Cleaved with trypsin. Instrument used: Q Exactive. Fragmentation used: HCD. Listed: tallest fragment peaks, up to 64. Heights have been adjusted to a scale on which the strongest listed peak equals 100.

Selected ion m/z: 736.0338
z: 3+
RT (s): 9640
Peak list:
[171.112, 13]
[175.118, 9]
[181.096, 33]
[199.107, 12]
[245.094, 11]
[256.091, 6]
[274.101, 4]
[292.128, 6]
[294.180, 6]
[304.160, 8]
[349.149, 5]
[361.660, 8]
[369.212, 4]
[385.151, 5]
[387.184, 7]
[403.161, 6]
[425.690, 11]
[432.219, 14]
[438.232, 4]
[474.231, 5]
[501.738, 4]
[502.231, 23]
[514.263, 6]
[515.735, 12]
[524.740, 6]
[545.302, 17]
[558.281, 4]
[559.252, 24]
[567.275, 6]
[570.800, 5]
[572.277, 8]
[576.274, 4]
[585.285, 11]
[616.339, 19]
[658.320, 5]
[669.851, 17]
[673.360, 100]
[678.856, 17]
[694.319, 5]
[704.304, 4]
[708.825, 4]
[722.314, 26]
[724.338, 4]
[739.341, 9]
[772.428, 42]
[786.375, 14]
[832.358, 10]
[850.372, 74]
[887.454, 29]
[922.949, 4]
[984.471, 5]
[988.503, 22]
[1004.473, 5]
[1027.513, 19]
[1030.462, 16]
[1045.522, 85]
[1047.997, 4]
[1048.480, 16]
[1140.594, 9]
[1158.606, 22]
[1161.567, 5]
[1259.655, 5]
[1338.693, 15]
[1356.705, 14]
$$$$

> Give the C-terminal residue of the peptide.
It is arginine (R).

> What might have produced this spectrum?
M(ox)PSAVGYQPTLGTDVGALQER [almost certain, 99%]

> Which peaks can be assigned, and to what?
171.112: AV internal | 175.118: y1 | 181.096: b2-CH4SO | 199.107: PT internal | 245.094: b2 | 256.091: GTD-H2O internal | 274.101: GTD internal | 292.128: YQ internal | 304.160: y2 | 349.149: GYQ internal | 369.212: PTLG internal | 385.151: b4-H2O | 387.184: LGTD internal | 403.161: b4 | 432.219: y3 | 438.232: b5-CH4SO | 502.231: b5 | 514.263: y10-H2O++ | 545.302: y4 | 559.252: b6 | 570.800: y11-H2O++ | 585.285: PTLGTD internal | 616.339: y5 | 658.320: b7-CH4SO | 669.851: y13-H2O++ | 673.360: y6 | 678.856: y13++ | 694.319: a7 | 704.304: b7-H2O | 722.314: b7 | 772.428: y7 | 786.375: b8-CH4SO | 832.358: b8-H2O | 850.372: b8 | 887.454: y8 | 984.471: b10-CH4SO | 988.503: y9 | 1027.513: y10-H2O | 1030.462: b10-H2O | 1045.522: y10 | 1048.480: b10 | 1140.594: y11-H2O | 1158.606: y11 | 1259.655: y12 | 1338.693: y13-H2O | 1356.705: y13

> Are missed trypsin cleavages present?
None present.

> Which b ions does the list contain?
b2, b4, b5, b6, b7, b8 and b10.

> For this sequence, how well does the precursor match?
The calculated value is m/z 736.0318, and the resulting error is +2.7 ppm.